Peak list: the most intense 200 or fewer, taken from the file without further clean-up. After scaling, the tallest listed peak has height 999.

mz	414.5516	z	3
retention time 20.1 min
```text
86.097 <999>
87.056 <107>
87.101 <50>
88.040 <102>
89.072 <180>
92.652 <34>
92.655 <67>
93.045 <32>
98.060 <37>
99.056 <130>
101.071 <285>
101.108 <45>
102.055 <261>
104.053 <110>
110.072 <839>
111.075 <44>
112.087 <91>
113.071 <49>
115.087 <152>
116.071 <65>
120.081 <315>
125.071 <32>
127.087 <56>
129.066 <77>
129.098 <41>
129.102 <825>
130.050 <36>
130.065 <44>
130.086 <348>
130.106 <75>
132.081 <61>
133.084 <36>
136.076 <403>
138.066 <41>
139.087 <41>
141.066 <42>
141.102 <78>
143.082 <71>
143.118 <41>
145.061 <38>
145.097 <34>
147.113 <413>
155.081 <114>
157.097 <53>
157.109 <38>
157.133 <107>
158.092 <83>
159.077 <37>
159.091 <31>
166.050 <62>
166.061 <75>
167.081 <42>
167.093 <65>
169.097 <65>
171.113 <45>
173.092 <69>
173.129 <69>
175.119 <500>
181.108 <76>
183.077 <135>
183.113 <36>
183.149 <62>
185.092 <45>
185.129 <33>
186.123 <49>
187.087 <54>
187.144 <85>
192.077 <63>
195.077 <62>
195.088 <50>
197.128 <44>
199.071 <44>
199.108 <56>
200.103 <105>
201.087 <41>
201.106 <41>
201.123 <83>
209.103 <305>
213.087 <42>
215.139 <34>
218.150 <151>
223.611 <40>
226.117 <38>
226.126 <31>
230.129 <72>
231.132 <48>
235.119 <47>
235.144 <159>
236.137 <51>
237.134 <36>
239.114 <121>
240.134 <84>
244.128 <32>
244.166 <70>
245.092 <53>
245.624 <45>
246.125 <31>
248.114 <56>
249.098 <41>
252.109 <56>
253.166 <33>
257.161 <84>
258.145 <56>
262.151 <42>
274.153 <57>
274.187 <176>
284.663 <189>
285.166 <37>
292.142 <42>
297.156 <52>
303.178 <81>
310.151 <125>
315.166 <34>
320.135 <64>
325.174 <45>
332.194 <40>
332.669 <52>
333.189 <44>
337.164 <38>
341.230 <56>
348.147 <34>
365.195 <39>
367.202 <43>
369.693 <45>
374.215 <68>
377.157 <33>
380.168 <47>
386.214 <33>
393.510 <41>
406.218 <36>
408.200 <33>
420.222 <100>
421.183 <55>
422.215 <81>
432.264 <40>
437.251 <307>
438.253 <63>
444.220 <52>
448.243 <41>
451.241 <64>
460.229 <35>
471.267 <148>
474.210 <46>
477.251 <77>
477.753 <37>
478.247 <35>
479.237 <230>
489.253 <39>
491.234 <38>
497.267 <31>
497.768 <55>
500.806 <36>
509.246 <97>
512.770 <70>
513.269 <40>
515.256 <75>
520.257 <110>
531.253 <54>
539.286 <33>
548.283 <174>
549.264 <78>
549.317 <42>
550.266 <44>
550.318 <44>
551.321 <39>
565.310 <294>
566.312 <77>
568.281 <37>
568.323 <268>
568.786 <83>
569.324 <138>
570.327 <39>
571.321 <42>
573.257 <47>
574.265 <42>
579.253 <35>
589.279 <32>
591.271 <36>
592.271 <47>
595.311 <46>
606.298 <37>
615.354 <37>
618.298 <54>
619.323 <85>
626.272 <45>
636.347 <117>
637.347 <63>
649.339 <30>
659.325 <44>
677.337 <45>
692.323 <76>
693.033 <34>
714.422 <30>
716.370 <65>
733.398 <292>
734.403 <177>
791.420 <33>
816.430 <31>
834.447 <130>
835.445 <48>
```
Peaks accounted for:
y_1+ +R: 175.119
y_2+ +V: 274.187
y_3+ +Y: 437.251
y_4+ +Q: 565.310
y_5+ +A: 636.347
y_6+ +P: 733.398
y_6++: 367.202
y_7+ +T: 834.447
b_2+ +AQ: 200.103
b_4+ +AH: 408.200
b_5+ +T: 509.246
b_6+ +P: 606.298
b_7+ +A: 677.337
y_1-H2O+: 157.109
y_1-NH3+: 158.092
y_2-NH3+: 257.161
y_3-NH3+: 420.222
y_4-NH3+: 548.283
y_5-NH3+: 619.323
y_6-NH3+: 716.370
y_7-H2O+: 816.430
y_8-H2O++: 477.251
y_9-H2O++: 512.770
b_2-NH3+: 183.077
b_5-H2O+: 491.234
b_6-NH3+: 589.279
b_7-H2O+: 659.325
a_7+: 649.339
int. AHT-H2O: 292.142
int. PAQ: 297.156
int. AHT: 310.151
int. QAH: 337.164
Q immonium: 101.071
H immonium: 110.072
R-NH3 immonium: 112.087
Y immonium: 136.076
H immonium isotope: 111.075
y_3+ isotope: 438.253
y_8-H2O++ isotope: 477.753
y_9-H2O++ isotope: 513.269
y_4+ isotope: 566.312
y_5+ isotope: 637.347
y_6+ isotope: 734.403
y_7+ isotope: 835.445
Suggested sequence: AQAHTPAQYVR, 99%
Formula: C54H84N18O16
Calculated monoisotopic mass: 1240.6313 Da
Protein match: Drebrin (si:dkey-40c11.2, A0A671Y814)
Measured neutral mass: 1240.633 Da
Residues whose order the peaks leave open: A1-Q2, A3-H4

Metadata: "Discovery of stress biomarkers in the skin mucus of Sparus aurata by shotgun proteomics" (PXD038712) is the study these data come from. The sample comes from Sparus aurata. Sample details: material: skin mucus; treatment: hypoxia. The enzyme used for digestion was trypsin. MS used: Q Exactive.